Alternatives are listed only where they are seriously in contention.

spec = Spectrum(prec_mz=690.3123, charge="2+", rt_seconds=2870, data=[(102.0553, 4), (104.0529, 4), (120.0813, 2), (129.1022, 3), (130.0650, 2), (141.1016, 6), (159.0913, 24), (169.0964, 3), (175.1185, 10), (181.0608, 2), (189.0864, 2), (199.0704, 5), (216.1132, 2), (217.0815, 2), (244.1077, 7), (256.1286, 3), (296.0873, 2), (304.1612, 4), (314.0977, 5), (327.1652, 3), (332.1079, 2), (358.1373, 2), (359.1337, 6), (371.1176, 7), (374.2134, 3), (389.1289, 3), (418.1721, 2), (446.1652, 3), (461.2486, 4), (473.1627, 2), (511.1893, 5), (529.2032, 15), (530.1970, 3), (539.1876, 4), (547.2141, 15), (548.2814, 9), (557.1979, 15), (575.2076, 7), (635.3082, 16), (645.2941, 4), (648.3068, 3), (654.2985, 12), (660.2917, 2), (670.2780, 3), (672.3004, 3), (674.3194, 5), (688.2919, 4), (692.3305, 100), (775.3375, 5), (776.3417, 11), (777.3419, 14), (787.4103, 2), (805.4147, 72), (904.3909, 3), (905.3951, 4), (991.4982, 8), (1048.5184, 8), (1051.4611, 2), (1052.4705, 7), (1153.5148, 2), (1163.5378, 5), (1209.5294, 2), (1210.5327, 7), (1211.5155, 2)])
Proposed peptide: ESDGWLGSSSGAAR
Estimated confidence: 0.99
Alternatives: none found
Mods: none | Chemical formula: C56H86N18O23 | Explained intensity: 71% | Bonds covered: 10 of 13 | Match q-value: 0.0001 | Source protein: ubiquitinyl hydrolase 1 (AXG93_3128s1050, A0A176WDZ8) | Location: 320-333 | Species: Marchantia polymorpha
Ions assigned: {"a1": 102.0553, "imm W": 159.0913, "y1": 175.1185, "a2": 189.0864, "b2-H2O": 199.0704, "int GW-CO": 216.1132, "b2": 217.0815, "int GW": 244.1077, "b3-H2O": 314.0977, "b3": 332.1079, "int DGW": 359.1337, "b4-H2O": 371.1176, "y4": 374.2134, "b4": 389.1289, "int SDGW": 446.1652, "y5": 461.2486, "a5": 547.2141, "y6": 548.2814, "b5-H2O": 557.1979, "b5": 575.2076, "y7": 635.3082, "b6-H2O": 670.2780, "y8-H2O": 674.3194, "b6": 688.2919, "y8": 692.3305, "y9-H2O": 787.4103, "y9": 805.4147, "y10": 991.4982, "y11": 1048.5184, "y12": 1163.5378}

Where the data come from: Organism: Marchantia polymorpha. Experimental condition: run type: fraction series; material: thallus with rhizoids; pooled conditions: Tak-1, Tak-2, Mpfer-1, Mpmri-1; extract: strong cation exchange fractionation; fraction: SCX fraction 6. Enzymatic digestion was performed using trypsin. Setup: Q Exactive Plus, HCD.